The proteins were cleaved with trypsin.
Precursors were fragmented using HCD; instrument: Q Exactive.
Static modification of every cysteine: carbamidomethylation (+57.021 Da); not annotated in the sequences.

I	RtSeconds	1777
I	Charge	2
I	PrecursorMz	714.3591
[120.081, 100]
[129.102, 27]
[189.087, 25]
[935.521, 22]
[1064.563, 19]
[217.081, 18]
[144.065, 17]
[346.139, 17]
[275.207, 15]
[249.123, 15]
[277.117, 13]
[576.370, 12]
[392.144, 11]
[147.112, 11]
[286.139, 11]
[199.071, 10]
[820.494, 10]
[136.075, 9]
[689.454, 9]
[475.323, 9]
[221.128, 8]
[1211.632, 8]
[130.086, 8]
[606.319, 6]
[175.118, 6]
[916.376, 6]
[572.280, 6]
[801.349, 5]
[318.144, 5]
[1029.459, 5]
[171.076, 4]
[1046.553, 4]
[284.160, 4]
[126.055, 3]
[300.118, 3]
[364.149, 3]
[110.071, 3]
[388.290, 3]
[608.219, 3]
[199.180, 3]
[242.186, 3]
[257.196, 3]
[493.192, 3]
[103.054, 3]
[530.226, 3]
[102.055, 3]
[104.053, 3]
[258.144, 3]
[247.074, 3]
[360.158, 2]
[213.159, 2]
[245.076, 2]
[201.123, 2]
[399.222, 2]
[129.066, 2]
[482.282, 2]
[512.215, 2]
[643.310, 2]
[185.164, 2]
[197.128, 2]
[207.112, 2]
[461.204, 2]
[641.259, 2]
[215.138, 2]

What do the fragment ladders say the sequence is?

Precursor: m/z 714.3591; charge: 2+; neutral mass: 1426.704 Da.

y ladder as read from the C-terminus, with water plus a proton (19.018) as the base:
y1 147.112: +128.094 = K
y2 275.207: +128.095 = K
y3 388.290: +113.083 = L/I
y4 475.323: +87.033 = S
y5 576.370: +101.047 = T
y6 689.454: +113.084 = L/I
y7 820.494: +131.040 = M
y8 935.521: +115.027 = D
y9 1064.563: +129.042 = E
y10 1211.632: +147.069 = F
Delta (MH+ - last y): 216.08 = a gap that may be D + T, or E + S (this step gives no order)

b-ion series, N-terminus onward, starting at 1.007 (a proton):
b2 217.081: +216.074 = a gap that may be D + T, or E + S (this step gives no order)
b3 364.149: +147.068 = F
b4 493.192: +129.043 = E
b5 608.219: +115.027 = D

Partial sequence: [216.074]FEDMLTSLKK. Each L may be isoleucine.

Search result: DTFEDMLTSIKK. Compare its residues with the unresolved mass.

216.074 = DT (calculated 216.075)
The whole peptide comes to 1426.701 Da, against 1426.704 measured.

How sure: 99%
Annotated peaks:
102.06	E immonium
104.05	M immonium
120.08	F immonium
129.10	y_1-H2O
130.09	y_1-NH3
147.11	y_1
189.09	a_2
197.13	int(LT-H2O)
199.07	b_2-H2O
201.12	int(SI)
215.14	int(LT)
217.08	b_2
221.13	int(TF-CO)
242.19	int(IK)
245.08	int(ED)
247.07	int(DM)
249.12	int(TF)
257.20	y_2-H2O
275.21	y_2
277.12	int(FE)
346.14	b_3-H2O
360.16	int(DML)
364.15	b_3
388.29	y_3
392.14	int(FED)
461.20	int(DMLT)
475.32	y_4
493.19	b_4
576.37	y_5
606.32	y_10(2+)
608.22	b_5
689.45	y_6
820.49	y_7
935.52	y_8
1046.55	y_9-H2O
1064.56	y_9
1211.63	y_10